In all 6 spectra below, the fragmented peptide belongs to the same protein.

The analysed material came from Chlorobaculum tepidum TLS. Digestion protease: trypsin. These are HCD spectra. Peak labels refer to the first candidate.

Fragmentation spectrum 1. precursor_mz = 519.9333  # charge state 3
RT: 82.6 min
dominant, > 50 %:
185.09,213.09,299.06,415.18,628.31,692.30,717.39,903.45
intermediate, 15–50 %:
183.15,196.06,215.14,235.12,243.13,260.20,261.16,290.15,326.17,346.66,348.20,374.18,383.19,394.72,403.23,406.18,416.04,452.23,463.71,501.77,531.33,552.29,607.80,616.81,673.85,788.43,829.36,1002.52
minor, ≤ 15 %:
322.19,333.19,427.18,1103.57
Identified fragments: 290.15 = y2+ +DR, 403.23 = y3+ +I, 531.33 = y4+ +K, 717.39 = y6+ +GE, 788.43 = y7+ +A, 394.72 = y7++, 903.45 = y8+ +D, 452.23 = y8++, 1002.52 = y9+ +V, 501.77 = y9++, 1103.57 = y10+ +T, 552.29 = y10++, 616.81 = y11++ +E, 213.09 = b2+ +DP, 326.17 = b3+ +L, 607.80 = y11-H2O++, 185.09 = a2+, 215.14 = LE-CO internal, 243.13 = LE internal
Peptide: DPLETVDAGEKIDR 0.90

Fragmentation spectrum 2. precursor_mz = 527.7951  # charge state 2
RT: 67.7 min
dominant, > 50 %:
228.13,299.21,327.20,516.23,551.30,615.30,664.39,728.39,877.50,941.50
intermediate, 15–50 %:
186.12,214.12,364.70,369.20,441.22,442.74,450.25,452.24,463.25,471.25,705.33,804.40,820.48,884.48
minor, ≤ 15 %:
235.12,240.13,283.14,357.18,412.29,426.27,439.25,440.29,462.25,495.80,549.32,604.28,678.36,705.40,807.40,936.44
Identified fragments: 369.20 = y3+ +GHR, 516.23 = y4+ +M[Oxidation], 615.30 = y5+ +V, 728.39 = y6+ +L, 364.70 = y6++, 884.48 = y8+ +GV, 442.74 = y8++, 941.50 = y9+ +G, 471.25 = y9++, 228.13 = b3+ +IGG, 327.20 = b4+ +V, 440.29 = b5+ +L, 452.24 = y4-CH4SO+, 551.30 = y5-CH4SO+, 664.39 = y6-CH4SO+, 820.48 = y8-CH4SO+, 877.50 = y9-CH4SO+, 439.25 = y9-CH4SO++, 299.21 = a4+, 412.29 = a5+, 495.80 = precursor-CH4SO++, 214.12 = GGV internal
Peptide: IGGVLVM[Oxidation]GHR 0.99

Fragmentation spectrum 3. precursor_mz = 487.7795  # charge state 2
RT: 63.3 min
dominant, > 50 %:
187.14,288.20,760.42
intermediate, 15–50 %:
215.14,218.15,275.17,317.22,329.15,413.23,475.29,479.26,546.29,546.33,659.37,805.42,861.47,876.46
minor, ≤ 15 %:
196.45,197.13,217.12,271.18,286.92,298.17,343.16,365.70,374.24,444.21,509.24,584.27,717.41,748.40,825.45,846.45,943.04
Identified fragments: 218.15 = y2+ +AK, 317.22 = y3+ +V, 546.29 = y5+ +ND, 659.37 = y6+ +I, 760.42 = y7+ +T, 861.47 = y8+ +T, 215.14 = b2+ +IT, 197.13 = b2-H2O+, 298.17 = b3-H2O+, 187.14 = a2+, 479.26 = precursor-NH3++, 329.15 = NDV internal, 343.16 = IND internal, 444.21 = TIND internal
Peptide: ITTINDVAK 0.99

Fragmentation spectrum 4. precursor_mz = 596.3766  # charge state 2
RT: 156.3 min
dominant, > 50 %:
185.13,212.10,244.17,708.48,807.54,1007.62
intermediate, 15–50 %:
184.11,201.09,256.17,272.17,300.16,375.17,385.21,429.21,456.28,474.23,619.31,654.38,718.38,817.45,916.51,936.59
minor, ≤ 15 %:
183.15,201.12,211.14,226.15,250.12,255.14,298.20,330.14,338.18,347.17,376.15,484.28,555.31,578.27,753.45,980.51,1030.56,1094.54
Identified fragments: 272.17 = y2+ +PR, 298.20 = y5++ +PLI, 708.48 = y6+ +L, 807.54 = y7+ +V, 936.59 = y8+ +E, 1007.62 = y9+ +A, 185.13 = b2+ +AL, 256.17 = b3+ +A, 385.21 = b4+ +E, 484.28 = b5+ +V, 255.14 = y2-NH3+, 456.28 = a5+, 183.15 = LP-CO internal, 201.09 = AE internal, 211.14 = LP internal, 300.16 = AEV internal
Peptide: ALAEVLPLIPR 0.99

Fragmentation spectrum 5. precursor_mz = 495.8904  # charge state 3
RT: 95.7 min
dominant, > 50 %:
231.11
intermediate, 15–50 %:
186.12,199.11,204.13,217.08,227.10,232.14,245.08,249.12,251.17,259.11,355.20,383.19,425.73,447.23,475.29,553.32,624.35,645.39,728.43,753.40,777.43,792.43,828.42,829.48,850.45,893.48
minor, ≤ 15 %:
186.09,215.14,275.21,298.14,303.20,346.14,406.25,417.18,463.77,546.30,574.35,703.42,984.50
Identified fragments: 275.21 = y2+ +KK, 406.25 = y3+ +M, 553.32 = y4+ +F, 624.35 = y5+ +A, 753.40 = y6+ +E, 850.45 = y7+ +P, 425.73 = y7++, 259.11 = b2-H2O+, 249.12 = a2+, 298.14 = PEA internal
Peptide: EFDEDPEAFMKK 0.99

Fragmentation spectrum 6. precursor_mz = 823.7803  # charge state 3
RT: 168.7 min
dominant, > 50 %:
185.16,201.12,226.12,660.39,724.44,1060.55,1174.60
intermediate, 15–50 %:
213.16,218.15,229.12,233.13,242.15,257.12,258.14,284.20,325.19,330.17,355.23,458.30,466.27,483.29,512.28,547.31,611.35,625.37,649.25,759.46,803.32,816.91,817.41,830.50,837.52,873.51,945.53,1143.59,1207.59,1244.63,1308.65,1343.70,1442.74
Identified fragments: 218.15 = y2+ +AK, 547.31 = y5+ +TDI, 660.39 = y6+ +L, 759.46 = y7+ +V, 830.50 = y8+ +A, 945.53 = y9+ +D, 1060.55 = y10+ +D, 1207.59 = y11+ +M[Oxidation], 1308.65 = y12+ +T, 816.91 = y15++ +PQV, 213.16 = b2+ +IV, 284.20 = b3+ +A, 355.23 = b4+ +A, 483.29 = b5+ +Q, 611.35 = b6+ +Q, 724.44 = b7+ +L, 837.52 = b8+ +L, 201.12 = y2-NH3+, 1143.59 = y11-CH4SO+, 1244.63 = y12-CH4SO+, 1343.70 = y13-CH4SO+, 466.27 = b5-NH3+, 185.16 = a2+, 226.12 = PQ internal, 229.12 = DI internal, 242.15 = QL internal, 257.12 = QQ internal, 325.19 = PQV internal, 330.17 = LTD internal, 817.41 = y15++ isotope
Peptide: IVAAQQLLPQVTM[Oxidation]DDAVLTDIAK 0.99

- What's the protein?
  Magnesium-chelatase 38 kDa subunit (bchI, Q93SW1).

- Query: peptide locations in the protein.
  IGGVLVMGHR (73-82), ALAEVLPLIPR (92-102), ITTINDVAK (251-259), EFDEDPEAFMKK (269-280), IVAAQQLLPQVTMDDAVLTDIAK (292-314), DPLETVDAGEKIDR (366-379).

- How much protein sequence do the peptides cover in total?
  79 of its 392 residues (20%).